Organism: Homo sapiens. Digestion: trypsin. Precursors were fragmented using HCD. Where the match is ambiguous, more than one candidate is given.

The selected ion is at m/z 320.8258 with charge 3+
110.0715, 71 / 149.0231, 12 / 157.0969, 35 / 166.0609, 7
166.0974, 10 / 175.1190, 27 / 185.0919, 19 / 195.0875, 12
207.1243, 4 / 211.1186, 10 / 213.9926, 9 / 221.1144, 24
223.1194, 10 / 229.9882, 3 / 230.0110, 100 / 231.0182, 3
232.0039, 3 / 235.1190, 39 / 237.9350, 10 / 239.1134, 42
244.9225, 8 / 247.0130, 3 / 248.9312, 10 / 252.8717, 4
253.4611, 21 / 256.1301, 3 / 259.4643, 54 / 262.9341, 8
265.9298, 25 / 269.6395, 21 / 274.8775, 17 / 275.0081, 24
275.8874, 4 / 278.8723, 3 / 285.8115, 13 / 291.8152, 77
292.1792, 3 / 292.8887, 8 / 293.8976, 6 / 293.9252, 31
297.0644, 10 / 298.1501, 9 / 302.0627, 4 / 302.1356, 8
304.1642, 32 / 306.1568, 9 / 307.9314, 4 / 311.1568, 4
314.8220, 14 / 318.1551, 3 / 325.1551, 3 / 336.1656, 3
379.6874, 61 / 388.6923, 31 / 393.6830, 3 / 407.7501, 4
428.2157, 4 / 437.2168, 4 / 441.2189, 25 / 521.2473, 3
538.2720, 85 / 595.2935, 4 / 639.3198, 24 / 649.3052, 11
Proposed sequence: SPHTPHER (0.99)
Molecular formula: C40H61N15O13
Intensity explained: 62%
Backbone bonds with an ion: 7 of 7
Protein: Prolyl 3-hydroxylase 3 (P3H3, Q8IVL6)
Neutral mass: 959.456 Da
Residues the ladder does not order: none
Ion assignments: 175.1190 [y1 +R] | 304.1642 [y2 +E] | 441.2189 [y3 +H] | 221.1144 [y3^2] | 538.2720 [y4 +P] | 269.6395 [y4^2] | 639.3198 [y5 +T] | 388.6923 [y6^2 +H] | 259.4643 [y6^3] | 437.2168 [y7^2 +P] | 291.8152 [y7^3] | 185.0919 [b2 +SP] | 393.6830 [b7^2] | 521.2473 [y4-17] | 311.1568 [y5-18^2] | 379.6874 [y6-18^2] | 428.2157 [y7-18^2] | 157.0969 [a2] | 314.8220 [parent-18^3] | 207.1243 [int PH-28] | 211.1186 [int HT-28] | 235.1190 [int PH] | 239.1134 [int HT] | 318.1551 [int PHT-18] | 336.1656 [int PHT] | 110.0715 [H immonium]